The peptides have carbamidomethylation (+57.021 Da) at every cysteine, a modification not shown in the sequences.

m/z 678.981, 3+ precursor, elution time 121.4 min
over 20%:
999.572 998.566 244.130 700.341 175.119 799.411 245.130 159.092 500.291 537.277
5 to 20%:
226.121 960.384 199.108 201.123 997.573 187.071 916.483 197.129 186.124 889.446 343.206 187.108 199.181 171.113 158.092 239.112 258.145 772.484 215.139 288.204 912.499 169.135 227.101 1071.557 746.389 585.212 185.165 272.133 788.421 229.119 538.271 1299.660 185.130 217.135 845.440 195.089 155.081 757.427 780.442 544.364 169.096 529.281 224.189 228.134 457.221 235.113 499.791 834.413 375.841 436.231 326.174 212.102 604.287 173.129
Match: PFMPQEDDYLVYTFNR (confidence 99%)
Modified residues: none | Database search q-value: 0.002 | Protein: Putative glutamate--cysteine ligase 2 (Rmet_3485, Q1LHL9) | Residues: 269-284 | Protein's organism: Cupriavidus metallidurans | Residues the ladder does not order: P1-F2, M3-D8, F14-N15
Identified fragments: 175.119 (y1) | 436.231 (y3) | 537.277 (y4) | 700.341 (y5) | 799.411 (y6) | 912.499 (y7) | 245.130 (b2) | 960.384 (b8) | 158.092 (y1-NH3) | 272.133 (y2-NH3) | 529.281 (y8-H2O++) | 217.135 (a2)

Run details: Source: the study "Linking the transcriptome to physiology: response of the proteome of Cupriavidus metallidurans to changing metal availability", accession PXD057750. Source organism: Cupriavidus metallidurans CH34. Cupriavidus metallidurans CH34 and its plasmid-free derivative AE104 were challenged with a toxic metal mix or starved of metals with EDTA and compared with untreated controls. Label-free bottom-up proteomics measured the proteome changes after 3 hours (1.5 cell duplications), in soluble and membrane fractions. Conditions of this sample: medium: Tris-buffered mineral salt medium with sodium gluconate. Proteolysis was carried out with trypsin. Data were collected with HCD fragmentation on Orbitrap Exploris 480.